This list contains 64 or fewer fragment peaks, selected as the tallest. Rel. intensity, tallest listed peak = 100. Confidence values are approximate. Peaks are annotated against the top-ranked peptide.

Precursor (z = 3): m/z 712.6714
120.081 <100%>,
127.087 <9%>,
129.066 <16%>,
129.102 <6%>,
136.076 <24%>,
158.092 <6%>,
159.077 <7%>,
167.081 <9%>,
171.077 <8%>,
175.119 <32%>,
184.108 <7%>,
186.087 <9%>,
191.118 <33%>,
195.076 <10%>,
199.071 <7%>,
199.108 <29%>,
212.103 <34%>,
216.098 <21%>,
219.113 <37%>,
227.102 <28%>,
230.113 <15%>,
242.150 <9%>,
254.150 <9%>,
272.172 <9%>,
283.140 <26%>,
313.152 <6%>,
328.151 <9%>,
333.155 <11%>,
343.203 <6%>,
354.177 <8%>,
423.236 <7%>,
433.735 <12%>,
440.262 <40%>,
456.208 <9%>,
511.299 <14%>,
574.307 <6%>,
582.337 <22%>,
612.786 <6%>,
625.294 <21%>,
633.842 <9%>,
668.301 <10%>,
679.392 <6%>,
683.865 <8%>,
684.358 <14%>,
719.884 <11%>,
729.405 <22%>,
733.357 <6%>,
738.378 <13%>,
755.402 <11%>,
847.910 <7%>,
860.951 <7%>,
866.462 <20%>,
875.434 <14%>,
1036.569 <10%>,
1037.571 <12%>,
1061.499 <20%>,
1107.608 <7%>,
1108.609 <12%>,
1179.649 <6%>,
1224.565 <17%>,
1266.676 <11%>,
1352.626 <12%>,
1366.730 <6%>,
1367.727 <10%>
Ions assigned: y1 = 175.119 | y5 = 625.294 | y6 = 738.378 | y7 = 875.434 | y9 = 1061.499 | y10 = 1224.565 | y10++ = 612.786 | y11 = 1352.626 | y12++ = 733.357 | y15++ = 847.910 | b2 = 216.098 | b3 = 313.152 | y1-NH3 = 158.092 | y11-NH3++ = 668.301 | b2-NH3 = 199.071 | TGA-H2O internal = 212.103 | TGA internal = 230.113 | GAI internal = 242.150 | PET internal = 328.151 | PETGA internal = 456.208 | Imm-F = 120.081 | Imm-Y = 136.076
Candidates, best first:
1. TNPETGAIQYGEHISSFER (99%)
Modifications: none
Chemical formula: C92H138N26O33
Calculated mass: 2134.9920 Da
Error: +0.2 ppm
Share of listed intensity explained: 41%
Bond coverage: 11 of 18
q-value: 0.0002
Species: Salpingoeca rosetta
Observed mass: 2134.992 Da
Residues whose order the peaks leave open: T1-N2, T5-A7, G11-E12, S15-E18

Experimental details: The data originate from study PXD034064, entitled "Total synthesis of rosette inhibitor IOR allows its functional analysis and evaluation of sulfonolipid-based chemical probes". Peptides were produced with trypsin as the protease.